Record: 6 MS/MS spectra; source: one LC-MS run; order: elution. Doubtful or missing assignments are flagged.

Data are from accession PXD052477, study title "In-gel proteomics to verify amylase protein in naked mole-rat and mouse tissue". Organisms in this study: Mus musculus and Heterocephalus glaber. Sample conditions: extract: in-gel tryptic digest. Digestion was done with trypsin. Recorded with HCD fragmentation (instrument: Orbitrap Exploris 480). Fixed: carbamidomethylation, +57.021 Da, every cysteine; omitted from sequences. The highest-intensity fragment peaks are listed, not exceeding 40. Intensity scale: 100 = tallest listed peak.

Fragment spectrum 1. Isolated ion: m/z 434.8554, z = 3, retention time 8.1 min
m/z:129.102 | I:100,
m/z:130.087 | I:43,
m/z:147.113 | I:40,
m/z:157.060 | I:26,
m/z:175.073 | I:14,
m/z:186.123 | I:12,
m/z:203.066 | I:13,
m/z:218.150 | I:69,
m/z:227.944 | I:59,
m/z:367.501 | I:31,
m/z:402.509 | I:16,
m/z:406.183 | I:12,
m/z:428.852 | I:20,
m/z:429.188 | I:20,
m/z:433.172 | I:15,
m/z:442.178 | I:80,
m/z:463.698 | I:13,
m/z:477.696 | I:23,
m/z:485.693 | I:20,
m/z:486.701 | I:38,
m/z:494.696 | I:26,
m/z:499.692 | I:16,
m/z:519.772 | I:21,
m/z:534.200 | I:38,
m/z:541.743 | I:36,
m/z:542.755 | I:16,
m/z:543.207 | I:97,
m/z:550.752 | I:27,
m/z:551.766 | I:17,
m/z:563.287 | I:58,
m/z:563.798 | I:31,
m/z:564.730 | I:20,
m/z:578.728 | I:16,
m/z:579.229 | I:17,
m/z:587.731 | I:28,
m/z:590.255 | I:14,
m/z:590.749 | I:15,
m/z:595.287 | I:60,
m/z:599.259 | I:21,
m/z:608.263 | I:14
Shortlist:
1. SDGKISEQSDAK plus a calcium ion in place of two protons (+37.947 Da), site not determined	90%
From protein: ATP synthase F(1) complex subunit alpha, mitochondrial (Atp5f1a, Q03265)
Position in protein: 528-539
Interpreted peaks: 147.113 is y1; 218.150 is y2; 550.752 is y10^2; 367.501 is y10^3; 608.263 is y11^2; 203.066 is b2; 442.178 is b8^2; 485.693 is b9^2; 543.207 is b10^2; 578.728 is b11^2; 129.102 is y1-H2O; 130.087 is y1-NH3; 541.743 is y10-H2O^2; 599.259 is y11-H2O^2; 433.172 is b8-H2O^2; 534.200 is b10-H2O^2; 175.073 is a2; 428.852 is precursor-H2O^3; 186.123 is internal-GK; 429.188 is precursor-H2O^3 iso1; 579.229 is b11^2 iso1

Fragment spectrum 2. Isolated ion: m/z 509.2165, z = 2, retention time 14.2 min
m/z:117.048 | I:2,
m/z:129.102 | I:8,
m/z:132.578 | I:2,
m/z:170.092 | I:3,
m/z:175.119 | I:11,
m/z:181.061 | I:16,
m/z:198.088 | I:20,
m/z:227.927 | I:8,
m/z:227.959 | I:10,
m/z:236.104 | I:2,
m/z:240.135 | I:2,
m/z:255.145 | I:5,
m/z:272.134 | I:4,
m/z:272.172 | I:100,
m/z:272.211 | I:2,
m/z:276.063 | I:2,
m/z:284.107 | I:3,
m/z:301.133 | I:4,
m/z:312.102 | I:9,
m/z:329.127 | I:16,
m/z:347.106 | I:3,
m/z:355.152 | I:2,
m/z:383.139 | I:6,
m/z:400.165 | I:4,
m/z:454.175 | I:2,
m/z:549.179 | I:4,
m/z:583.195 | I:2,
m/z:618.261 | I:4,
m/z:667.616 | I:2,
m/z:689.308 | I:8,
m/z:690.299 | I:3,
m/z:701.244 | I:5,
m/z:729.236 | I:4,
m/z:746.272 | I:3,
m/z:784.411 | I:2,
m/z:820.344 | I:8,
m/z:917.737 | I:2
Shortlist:
1. NT(-18.01)MAACDPR	90%
Mass error: +1.6 ppm
From protein: Tubulin beta chain (Tubb1, G5AKZ6)
Position in protein: 298-306
Interpreted peaks: 175.119 is y1; 272.172 is y2; 618.261 is y5; 689.308 is y6; 820.344 is y7; 198.088 is b2; 329.127 is b3; 400.165 is b4; 255.145 is y2-NH3; 181.061 is b2-NH3; 312.102 is b3-NH3; 383.139 is b4-NH3; 454.175 is b5-NH3; 729.236 is b7-NH3; 170.092 is a2; 301.133 is a3; 276.063 is internal-CD

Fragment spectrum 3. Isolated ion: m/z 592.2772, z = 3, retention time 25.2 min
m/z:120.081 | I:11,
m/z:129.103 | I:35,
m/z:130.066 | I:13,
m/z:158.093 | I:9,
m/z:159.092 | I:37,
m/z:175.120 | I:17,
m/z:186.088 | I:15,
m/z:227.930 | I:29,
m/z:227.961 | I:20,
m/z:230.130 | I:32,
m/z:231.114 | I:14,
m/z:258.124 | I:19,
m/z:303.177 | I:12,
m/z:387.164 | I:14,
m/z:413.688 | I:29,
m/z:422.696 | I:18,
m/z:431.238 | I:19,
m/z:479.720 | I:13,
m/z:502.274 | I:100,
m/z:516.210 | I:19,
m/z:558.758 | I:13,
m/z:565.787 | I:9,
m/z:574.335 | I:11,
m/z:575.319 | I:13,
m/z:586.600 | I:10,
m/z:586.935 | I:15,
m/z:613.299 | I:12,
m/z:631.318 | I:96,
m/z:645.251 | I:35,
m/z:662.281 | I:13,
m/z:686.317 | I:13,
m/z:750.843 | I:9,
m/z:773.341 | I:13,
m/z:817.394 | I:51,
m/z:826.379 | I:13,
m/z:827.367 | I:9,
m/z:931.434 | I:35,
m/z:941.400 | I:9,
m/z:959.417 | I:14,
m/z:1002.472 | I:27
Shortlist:
1. QFEEE(-18.01)KANWEAQQR	30%
2. QFE(-18.01)EEKANWEAQQR	30%
3. QFEE(-18.01)EKANWEAQQR	25%
Localization is not certain.
Interpreted peaks for the leading candidate: 175.120 is y1; 303.177 is y2; 431.238 is y3; 502.274 is y4; 631.318 is y5; 817.394 is y6; 931.434 is y7; 1002.472 is y8; 565.787 is y9^2; 645.251 is b5; 773.341 is b6; 422.696 is b7^2; 479.720 is b8^2; 158.093 is y1-NH3; 613.299 is y5-H2O; 258.124 is b2-H2O; 387.164 is b3-H2O; 516.210 is b4-H2O; 826.379 is b7-H2O; 827.367 is b7-NH3; 413.688 is b7-H2O^2; 941.400 is b8-NH3; 586.600 is precursor-NH3^3; 186.088 is internal-AN; 120.081 is immonium F; 159.092 is immonium W; 586.935 is precursor-NH3^3 iso1

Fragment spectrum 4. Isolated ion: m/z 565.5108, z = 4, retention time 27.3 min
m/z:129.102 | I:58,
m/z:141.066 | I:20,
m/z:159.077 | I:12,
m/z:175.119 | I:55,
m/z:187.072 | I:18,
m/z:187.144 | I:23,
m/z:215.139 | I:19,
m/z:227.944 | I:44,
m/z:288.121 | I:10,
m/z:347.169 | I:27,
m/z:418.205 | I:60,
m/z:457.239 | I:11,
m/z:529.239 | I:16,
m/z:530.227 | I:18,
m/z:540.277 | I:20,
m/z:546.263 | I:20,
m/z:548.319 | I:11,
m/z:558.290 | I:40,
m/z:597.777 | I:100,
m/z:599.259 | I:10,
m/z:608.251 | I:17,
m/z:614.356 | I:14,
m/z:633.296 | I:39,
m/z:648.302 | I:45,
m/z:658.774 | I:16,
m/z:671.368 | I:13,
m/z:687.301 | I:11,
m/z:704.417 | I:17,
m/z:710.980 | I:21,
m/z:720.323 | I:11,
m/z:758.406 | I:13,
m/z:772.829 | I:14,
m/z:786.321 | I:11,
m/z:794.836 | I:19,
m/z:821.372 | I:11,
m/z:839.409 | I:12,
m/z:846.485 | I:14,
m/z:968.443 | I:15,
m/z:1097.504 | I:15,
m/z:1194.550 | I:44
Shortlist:
1. KAEGATLSNATGAVESTSQAGDR with a calcium ion in place of two protons (+37.947 Da) (unlocalised)	90%
From protein: Protein kinase C and casein kinase substrate in neurons protein 1 (Pacsin1, Q61644)
Position in protein: 319-341
Interpreted peaks: 175.119 is y1; 347.169 is y3; 418.205 is y4; 546.263 is y5; 633.296 is y6; 821.372 is y8; 608.251 is y12^2; 658.774 is y13^2; 794.836 is y16^2; 457.239 is b5; 558.290 is b6; 671.368 is b7; 758.406 is b8; 529.239 is y5-NH3; 786.321 is y16-NH3^2; 540.277 is b6-H2O; 141.066 is internal-TG-H2O; 159.077 is internal-TG; 187.072 is internal-EG; 187.144 is internal-TL-CO; 215.139 is internal-TL

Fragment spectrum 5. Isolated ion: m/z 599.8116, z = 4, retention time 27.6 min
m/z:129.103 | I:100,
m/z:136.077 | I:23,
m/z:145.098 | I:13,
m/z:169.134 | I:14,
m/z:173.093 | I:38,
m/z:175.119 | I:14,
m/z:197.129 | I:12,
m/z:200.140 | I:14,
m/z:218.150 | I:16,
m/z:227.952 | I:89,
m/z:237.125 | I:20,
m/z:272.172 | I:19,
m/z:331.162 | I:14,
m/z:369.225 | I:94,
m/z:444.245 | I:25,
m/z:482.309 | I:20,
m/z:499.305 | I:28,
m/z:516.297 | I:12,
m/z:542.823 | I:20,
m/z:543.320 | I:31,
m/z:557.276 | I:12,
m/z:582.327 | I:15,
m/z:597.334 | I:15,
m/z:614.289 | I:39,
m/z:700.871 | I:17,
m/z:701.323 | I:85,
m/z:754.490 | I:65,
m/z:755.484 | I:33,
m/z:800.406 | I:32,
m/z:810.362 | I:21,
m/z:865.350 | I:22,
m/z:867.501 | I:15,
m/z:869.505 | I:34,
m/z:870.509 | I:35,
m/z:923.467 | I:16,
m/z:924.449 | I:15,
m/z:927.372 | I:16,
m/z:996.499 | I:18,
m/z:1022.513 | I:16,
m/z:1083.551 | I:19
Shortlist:
1. AKTDHGAEIVYKSPVVSGDT(-18.01)SPR	45%
2. AKTDHGAEIVYKSPVVSGDTS(-18.01)PR	25%
3. AKTDHGAEIVYKSPVVSGD(-18.01)TSPR	20%
Localization is not certain.
Interpreted peaks for the leading candidate: 175.119 is y1; 272.172 is y2; 557.276 is y5; 614.289 is y6; 701.323 is y7; 996.499 is y10; 1083.551 is y11; 200.140 is b2; 810.362 is b8; 923.467 is b9; 1022.513 is b10; 700.871 is b13^2; 136.077 is immonium Y

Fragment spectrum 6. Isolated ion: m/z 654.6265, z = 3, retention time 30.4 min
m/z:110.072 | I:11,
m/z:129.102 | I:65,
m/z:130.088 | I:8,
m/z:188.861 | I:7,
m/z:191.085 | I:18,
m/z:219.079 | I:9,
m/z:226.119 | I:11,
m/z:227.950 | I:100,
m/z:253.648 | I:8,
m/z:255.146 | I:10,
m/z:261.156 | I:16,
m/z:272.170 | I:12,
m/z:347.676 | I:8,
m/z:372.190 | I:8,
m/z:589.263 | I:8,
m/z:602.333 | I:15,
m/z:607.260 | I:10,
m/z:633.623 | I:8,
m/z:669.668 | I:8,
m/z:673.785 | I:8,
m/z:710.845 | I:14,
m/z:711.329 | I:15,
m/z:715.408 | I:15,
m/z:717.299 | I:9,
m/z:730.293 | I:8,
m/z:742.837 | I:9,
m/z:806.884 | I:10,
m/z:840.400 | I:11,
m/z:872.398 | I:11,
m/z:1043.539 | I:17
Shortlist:
1. MSMKEVDEQMLNVQNK with a potassium ion in place of a proton (+37.956 Da); the site is not settled	40%
2. none of these	60%
Interpreted peaks: 261.156 is y2; 602.333 is y5; 715.408 is y6; 742.837 is y12^2; 806.884 is y13^2; 872.398 is y14^2; 219.079 is b2; 607.260 is b5; 129.102 is y1-H2O; 130.088 is y1-NH3; 372.190 is y3-NH3; 191.085 is a2